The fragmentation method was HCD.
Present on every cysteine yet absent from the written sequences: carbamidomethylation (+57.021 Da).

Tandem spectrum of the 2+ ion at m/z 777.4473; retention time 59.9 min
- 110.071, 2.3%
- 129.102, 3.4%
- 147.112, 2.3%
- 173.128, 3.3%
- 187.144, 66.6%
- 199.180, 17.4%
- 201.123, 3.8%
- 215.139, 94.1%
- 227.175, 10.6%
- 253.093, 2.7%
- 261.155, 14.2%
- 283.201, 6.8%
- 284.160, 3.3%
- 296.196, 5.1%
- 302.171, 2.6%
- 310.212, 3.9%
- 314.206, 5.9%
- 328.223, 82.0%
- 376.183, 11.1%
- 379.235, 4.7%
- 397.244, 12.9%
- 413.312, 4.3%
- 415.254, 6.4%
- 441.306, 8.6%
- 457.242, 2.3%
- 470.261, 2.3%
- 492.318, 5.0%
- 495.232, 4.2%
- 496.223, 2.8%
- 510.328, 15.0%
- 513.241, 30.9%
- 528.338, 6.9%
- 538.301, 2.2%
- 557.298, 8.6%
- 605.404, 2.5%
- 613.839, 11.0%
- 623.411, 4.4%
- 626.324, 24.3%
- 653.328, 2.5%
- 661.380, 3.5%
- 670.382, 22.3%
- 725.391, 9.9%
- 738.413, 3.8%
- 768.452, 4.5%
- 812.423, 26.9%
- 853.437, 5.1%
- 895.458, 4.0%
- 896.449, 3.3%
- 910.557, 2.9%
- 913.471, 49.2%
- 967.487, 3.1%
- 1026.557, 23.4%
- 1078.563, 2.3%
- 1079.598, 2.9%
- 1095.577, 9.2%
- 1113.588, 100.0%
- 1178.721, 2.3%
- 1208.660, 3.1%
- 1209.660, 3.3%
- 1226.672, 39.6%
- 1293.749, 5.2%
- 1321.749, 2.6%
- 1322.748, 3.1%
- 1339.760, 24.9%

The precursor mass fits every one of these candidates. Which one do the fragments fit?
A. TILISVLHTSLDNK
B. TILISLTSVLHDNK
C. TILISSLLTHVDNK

Option: B; peptide: TILISLTSVLHDNK. Looking at matched b and y ions, we get 16 for A, 22 for B and 17 for C.

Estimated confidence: 99%
Marked peaks:
1113.588 → y10
215.139 → b2
328.223 → b3
187.144 → a2
913.471 → y8
1226.672 → y11
513.241 → y4
812.423 → y7
1339.760 → y12
626.324 → y5
1026.557 → y9
670.382 → y12^2+
199.180 → IL-CO internal
510.328 → b5-H2O
261.155 → y2
376.183 → y3
613.839 → y11^2+
227.175 → IL internal
725.391 → y6
1095.577 → y10-H2O
441.306 → b4
557.298 → y10^2+
528.338 → b5
415.254 → ISLT internal
314.206 → LIS internal
1293.749 → b12
296.196 → LIS-H2O internal
623.411 → b6-H2O
413.312 → a4
495.232 → y4-H2O
895.458 → y8-H2O
310.212 → b3-H2O
201.123 → IS internal
661.380 → y12-H2O^2+
129.102 → y1-H2O
173.128 → IS-CO internal
896.449 → y8-NH3
284.160 → SLT-H2O internal
1209.660 → y11-H2O iso1
1322.748 → y12-H2O iso1
1208.660 → y11-H2O
910.557 → b9-H2O
253.093 → HD internal
1321.749 → y12-H2O
302.171 → SLT internal
110.071 → imm H
457.242 → y8^2+
147.112 → y1
1178.721 → b11